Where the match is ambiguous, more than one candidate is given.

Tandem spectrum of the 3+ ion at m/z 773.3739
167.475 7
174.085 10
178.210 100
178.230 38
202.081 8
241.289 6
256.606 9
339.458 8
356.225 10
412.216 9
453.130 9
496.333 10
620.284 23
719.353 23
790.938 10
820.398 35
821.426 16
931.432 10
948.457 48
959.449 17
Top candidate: NSSDAK(gg)LEPTNVQTVTC(cam)SPR (0.90)
Modified residues: a diglycine remnant of ubiquitin on K6 and carbamidomethylation on C17; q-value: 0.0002; Source protein: Cell division control protein 6 homolog (CDC6, Q99741); Location: 28-47; Residues whose order the peaks leave open: N1-S2, S3-E8, P9-V12, T16-R20
Ion assignments:
* 174.085 = a2
* 202.081 = b2
* 620.284 = y5
* 719.353 = y6
* 820.398 = y7
* 931.432 = y8-NH3
* 948.457 = y8
* 959.449 = b8

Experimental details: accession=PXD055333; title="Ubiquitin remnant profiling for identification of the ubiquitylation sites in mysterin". The specimen is from Homo sapiens. Recorded for this sample: strain: HEK293T; material: cells; extract: K-ε-GG ubiquitin remnant peptide enrichment. Protein cleavage by trypsin. Mass spectrometer Orbitrap Fusion Lumos, fragmentation HCD.